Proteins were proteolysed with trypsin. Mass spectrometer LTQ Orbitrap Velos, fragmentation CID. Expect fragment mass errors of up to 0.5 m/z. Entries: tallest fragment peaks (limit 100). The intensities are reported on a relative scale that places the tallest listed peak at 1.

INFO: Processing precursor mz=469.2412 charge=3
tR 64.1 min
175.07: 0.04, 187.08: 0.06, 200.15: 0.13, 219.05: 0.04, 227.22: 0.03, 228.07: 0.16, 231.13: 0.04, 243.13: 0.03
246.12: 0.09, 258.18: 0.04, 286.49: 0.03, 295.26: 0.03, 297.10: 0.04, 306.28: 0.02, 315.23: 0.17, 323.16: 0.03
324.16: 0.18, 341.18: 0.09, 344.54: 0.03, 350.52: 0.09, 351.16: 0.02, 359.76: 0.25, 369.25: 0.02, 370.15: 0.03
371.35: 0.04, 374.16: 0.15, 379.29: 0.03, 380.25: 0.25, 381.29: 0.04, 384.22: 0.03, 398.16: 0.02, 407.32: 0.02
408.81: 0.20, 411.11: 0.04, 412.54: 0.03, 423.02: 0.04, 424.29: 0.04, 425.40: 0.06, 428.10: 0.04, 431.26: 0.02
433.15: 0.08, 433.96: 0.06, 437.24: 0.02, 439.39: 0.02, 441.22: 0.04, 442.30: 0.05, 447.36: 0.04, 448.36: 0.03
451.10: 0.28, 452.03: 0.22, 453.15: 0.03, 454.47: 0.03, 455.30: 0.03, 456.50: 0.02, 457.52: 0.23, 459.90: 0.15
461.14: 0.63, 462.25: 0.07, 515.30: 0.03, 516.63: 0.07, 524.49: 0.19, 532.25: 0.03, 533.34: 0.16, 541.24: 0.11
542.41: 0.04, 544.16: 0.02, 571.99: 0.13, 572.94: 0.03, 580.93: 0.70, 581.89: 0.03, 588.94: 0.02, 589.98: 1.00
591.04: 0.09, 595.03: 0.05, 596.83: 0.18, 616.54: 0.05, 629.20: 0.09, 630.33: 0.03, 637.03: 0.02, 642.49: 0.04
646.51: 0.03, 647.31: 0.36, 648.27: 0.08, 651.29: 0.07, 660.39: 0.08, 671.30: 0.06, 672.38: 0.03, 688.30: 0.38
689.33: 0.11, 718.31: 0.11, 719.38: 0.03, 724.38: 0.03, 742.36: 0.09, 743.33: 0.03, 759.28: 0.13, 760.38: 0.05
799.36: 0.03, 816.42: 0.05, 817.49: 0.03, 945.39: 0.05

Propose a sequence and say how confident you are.
NLLEAFAGESQAR
ID confidence: confident, 99%
Runners-up: n/a

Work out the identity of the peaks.
y1 175.07; a2 200.15; b2 228.07; y2 246.12; y6-H2O(2+) 315.23; b3-H2O 323.16; y6(2+) or b3-NH3 324.16; b3 341.18; y7(2+) 359.76; y3 374.16; b7(2+) 380.25; b8(2+) 408.81; y8(2+) 433.15; y9-H2O(2+) 459.90; y4 461.14; y4 iso1 462.25; y10(2+) 533.34; b5 541.24; b5 iso1 542.41; b11(2+) 580.93; y11(2+) 589.98; y6-H2O 629.20; y6-H2O iso1 630.33; y6 647.31; y6 iso1 648.27; b6 688.30; b6 iso1 689.33; y7 718.31; y7 iso1 719.38; b7-NH3 742.36; b7-NH3 iso1 743.33; b7 759.28; b7 iso1 760.38; b8 816.42; b8 iso1 817.49; b9 945.39

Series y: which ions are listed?
y1, y2, y3, y4, y6, y7, y8, y10 and y11.

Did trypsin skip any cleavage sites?
No.

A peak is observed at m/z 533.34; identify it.
It is y10(2+) at m/z 533.34: the last 10 residues (EAFAGESQAR), charge 2+.